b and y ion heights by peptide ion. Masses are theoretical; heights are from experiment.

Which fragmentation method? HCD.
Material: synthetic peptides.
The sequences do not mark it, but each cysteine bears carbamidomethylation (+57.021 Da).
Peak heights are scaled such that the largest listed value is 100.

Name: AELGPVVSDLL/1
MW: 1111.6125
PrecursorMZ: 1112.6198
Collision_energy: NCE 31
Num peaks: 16
201.087 19 b2
245.186 5 y2
314.171 16 b3
360.213 2 y3
371.193 31 b4
447.245 4 y4
468.245 9 b5
546.313 16 y5
567.314 100 b6
666.382 59 b7
742.435 38 y7
753.414 15 b8
799.456 17 y8
868.441 25 b9
912.540 12 y9
981.525 13 b10

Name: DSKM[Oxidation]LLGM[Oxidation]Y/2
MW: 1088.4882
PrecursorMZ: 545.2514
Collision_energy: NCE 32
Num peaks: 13
182.081 100 y1
203.066 9 b2
329.117 29 y2
331.161 18 b3
381.197 17 b7²⁺
386.138 27 y3
478.197 11 b4
499.222 11 y4
591.281 39 b5
704.365 24 b6
761.386 60 b7
887.437 7 y7
908.422 12 b8

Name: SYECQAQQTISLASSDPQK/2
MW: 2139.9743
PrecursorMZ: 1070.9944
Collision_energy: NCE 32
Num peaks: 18
147.113 4 y1
251.103 22 b2
372.224 100 y3
380.145 27 b3
487.251 13 y4
540.176 13 b4
574.283 16 y5
661.315 42 y6
732.352 67 y7
739.272 28 b6
845.436 22 y8
867.330 9 b7
932.468 85 y9
1045.552 31 y10
1146.600 49 y11
1274.659 33 y12
1402.717 29 y13
1473.754 29 y14

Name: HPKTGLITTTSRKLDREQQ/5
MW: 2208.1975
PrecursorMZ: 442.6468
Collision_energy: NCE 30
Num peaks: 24
147.076 63 y1
232.634 7 b4²⁺
235.119 70 b2
261.145 9 b5²⁺
275.135 3 y2
317.687 43 b6²⁺
363.214 18 b3
374.229 48 b7²⁺
424.753 18 b8²⁺
454.576 9 y11³⁺
464.262 6 b4
475.277 10 b9²⁺
488.258 19 y12³⁺
521.283 33 b5
525.953 10 y13³⁺
560.279 13 y4
580.313 30 y9²⁺
630.836 70 y10²⁺
634.367 82 b6
675.306 6 y5
681.360 81 y11²⁺
731.884 100 y12²⁺
747.451 10 b7
788.426 10 y13²⁺

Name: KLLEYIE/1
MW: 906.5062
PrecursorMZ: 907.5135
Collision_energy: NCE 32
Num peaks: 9
148.060 4 y1
242.186 18 b2
261.145 26 y2
355.270 54 b3
424.208 13 y3
484.313 59 b4
647.376 100 b5
666.334 7 y5
760.460 86 b6

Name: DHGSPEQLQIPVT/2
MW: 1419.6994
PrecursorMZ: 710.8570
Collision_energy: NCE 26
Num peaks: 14
219.134 2 y2
316.187 100 y3
376.154 2 b7²⁺
397.147 3 b4
429.271 8 y4
432.696 10 b8²⁺
496.725 13 b9²⁺
553.267 12 b10²⁺
601.794 6 b11²⁺
623.242 2 b6
751.301 8 b7
864.385 7 b8
992.443 28 b9
1105.527 78 b10

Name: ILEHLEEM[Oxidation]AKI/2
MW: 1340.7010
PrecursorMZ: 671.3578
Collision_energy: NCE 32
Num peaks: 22
132.102 19 y1
227.175 100 b2
260.197 97 y2
331.234 24 y3
356.218 11 b3
432.727 14 b7²⁺
493.277 82 b4
493.752 97 y8²⁺
506.244 12 b8²⁺
558.274 90 y9²⁺
605.810 17 b10²⁺
606.361 65 b5
607.312 29 y5
614.816 100 y10²⁺
735.404 61 b6
736.355 75 y6
849.439 71 y7
864.446 79 b7
986.498 69 y8
1011.482 74 b8
1082.519 74 b9
1115.540 36 y9

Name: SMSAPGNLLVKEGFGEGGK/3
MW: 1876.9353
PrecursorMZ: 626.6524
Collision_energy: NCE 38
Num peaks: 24
131.081 21 y3²⁺
147.113 30 y1
204.134 21 y2
219.080 74 b2
261.156 74 y3
306.112 30 b3
390.198 13 y4
447.220 45 y5
454.727 4 y9²⁺
504.261 6 y10²⁺
560.803 4 y11²⁺
651.310 72 y7
674.367 9 y13²⁺
702.878 17 y14²⁺
751.404 74 y15²⁺
780.352 75 y8
786.923 6 y16²⁺
830.439 4 y17²⁺
908.447 100 y9
1007.516 77 y10
1120.600 55 y11
1233.684 9 y12
1347.727 2 y13
1404.748 9 y14

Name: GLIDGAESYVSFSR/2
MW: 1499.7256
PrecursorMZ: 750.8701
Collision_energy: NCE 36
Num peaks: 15
171.113 25 b2
175.119 19 y1
262.151 12 y2
284.197 6 b3
399.224 2 b4
409.219 11 y3
496.251 41 y4
595.320 30 y5
758.383 29 y6
845.415 75 y7
974.458 65 y8
1045.495 23 y9
1102.516 93 y10
1217.543 100 y11
1330.627 10 y12